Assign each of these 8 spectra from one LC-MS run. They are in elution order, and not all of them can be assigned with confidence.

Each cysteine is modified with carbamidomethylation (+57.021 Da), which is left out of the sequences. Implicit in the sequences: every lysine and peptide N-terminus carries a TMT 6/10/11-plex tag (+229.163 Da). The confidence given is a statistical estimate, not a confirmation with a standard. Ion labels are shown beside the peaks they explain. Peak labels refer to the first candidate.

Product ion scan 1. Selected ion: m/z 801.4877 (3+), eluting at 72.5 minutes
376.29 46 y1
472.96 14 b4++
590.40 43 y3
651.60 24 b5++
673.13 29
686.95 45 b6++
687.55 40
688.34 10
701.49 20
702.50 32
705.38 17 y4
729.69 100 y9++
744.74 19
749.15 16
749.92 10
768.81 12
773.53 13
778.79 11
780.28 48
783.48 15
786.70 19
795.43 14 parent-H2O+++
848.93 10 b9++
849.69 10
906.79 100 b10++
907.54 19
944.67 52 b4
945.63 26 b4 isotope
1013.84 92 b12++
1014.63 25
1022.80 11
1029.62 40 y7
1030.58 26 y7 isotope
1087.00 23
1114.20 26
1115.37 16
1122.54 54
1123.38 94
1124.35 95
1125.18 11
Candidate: LKEDKAPQVDVDK via the M+1 peak, 0.99
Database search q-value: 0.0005

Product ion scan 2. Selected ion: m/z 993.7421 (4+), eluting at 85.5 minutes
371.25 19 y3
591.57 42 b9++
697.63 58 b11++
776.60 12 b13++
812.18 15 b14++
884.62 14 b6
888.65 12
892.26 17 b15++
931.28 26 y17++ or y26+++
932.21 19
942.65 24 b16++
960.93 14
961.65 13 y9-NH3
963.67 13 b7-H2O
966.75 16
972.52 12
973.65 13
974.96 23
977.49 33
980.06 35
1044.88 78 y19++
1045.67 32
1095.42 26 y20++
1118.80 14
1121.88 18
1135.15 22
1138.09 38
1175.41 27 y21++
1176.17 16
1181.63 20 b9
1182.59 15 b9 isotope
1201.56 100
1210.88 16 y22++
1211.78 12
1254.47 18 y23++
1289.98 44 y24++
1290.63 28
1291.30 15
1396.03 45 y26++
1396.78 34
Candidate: RAGQNQPAEPDASACTPESPQEELLSRPAPADVPR via the M+1 peak, 0.80 / RAGQNQPAEPDASACTPESPQ[Deamidated]EELLSRPAPADVPR, 0.10
The extra dalton could be deamidation or an isotope peak.

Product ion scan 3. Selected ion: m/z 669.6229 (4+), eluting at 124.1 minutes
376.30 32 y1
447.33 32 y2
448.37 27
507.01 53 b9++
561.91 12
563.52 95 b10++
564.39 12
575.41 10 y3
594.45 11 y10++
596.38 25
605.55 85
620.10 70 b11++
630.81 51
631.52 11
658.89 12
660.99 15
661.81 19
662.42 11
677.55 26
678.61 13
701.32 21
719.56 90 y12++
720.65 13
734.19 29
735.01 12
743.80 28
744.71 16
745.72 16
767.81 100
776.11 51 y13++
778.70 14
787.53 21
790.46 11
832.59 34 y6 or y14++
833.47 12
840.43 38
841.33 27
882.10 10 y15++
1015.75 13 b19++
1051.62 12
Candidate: LVGQGASAVLLDLPNSGGEAQAK, carrying a sodium ion in place of a proton (+21.982 Da) at an undetermined site, 0.40

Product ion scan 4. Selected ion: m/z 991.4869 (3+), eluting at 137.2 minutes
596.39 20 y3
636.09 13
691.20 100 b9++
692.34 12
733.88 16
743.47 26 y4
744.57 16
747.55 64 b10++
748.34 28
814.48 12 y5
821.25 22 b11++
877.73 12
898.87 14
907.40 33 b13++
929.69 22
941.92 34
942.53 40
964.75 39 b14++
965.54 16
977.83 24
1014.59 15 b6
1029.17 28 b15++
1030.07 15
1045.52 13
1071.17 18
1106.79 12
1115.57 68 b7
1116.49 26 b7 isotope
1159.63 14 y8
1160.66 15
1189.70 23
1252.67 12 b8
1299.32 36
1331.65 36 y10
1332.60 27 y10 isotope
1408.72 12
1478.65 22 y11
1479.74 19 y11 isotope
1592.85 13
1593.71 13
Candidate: TFFPEYTHQLFGDDETAFGYK via the M+1 peak, 0.45 / TFFPEYTHQ[Deamidated]LFGDDETAFGYK, 0.35
The extra dalton could be deamidation or an isotope peak.

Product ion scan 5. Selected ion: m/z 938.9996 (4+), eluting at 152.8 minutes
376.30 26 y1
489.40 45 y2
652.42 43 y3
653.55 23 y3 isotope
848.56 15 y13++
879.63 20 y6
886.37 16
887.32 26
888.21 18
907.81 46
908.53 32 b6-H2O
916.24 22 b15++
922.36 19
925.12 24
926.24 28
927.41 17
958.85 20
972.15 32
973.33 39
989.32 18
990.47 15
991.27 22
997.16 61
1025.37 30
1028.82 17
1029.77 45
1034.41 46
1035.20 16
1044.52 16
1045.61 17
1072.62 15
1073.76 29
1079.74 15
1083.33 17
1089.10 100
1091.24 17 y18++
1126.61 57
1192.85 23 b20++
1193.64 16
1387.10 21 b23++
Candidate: QNILIDACVLDSDSGLLQQACDITGGLYLK via the M+1 peak, 0.85
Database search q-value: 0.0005

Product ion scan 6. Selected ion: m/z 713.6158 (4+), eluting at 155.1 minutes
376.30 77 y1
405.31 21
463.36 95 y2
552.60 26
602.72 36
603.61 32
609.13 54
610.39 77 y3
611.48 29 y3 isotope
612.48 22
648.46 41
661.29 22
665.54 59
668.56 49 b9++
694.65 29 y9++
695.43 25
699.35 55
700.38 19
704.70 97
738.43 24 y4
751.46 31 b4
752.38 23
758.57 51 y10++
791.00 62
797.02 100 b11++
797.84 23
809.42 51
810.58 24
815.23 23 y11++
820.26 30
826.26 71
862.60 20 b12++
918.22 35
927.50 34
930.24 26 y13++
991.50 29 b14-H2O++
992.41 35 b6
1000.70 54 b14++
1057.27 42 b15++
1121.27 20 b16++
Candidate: FMENLQTEIQEMEFLQFSK via the M+1 peak, 0.98
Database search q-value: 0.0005

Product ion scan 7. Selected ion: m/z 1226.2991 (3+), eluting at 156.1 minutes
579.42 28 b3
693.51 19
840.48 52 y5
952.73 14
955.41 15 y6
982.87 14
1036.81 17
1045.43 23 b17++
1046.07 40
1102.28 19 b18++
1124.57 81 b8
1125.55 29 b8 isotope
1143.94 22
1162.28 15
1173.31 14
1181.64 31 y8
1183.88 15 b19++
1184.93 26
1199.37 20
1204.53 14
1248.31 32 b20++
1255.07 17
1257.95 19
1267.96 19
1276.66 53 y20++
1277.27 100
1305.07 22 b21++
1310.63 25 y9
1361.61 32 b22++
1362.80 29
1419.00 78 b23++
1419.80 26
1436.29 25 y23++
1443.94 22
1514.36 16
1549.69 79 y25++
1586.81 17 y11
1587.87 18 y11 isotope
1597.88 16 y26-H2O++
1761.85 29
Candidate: AYDILFGDTPRPAQAEDLYEILDSFTEK via the M+1 peak, 0.90
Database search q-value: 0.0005

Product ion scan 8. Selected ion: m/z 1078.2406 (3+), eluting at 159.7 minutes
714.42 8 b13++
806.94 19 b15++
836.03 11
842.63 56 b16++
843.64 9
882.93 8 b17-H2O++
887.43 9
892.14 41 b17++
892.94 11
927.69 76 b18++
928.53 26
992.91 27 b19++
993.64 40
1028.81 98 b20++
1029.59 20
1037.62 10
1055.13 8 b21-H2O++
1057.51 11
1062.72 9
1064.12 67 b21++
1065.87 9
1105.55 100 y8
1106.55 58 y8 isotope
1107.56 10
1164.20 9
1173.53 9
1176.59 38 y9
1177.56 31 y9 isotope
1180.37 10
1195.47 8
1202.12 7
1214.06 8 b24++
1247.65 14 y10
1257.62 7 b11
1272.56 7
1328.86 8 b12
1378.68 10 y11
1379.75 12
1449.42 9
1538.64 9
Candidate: GVVISEEAATAAVQGAVAMAAPMAGLMEK via the M+1 peak, 0.90
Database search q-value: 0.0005

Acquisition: The sample was sourced from Homo sapiens. Protease used: trypsin. Spectra were acquired by CID fragmentation; the instrument was Orbitrap Fusion Lumos. Fragment masses are of low resolution, good to about 0.5 m/z.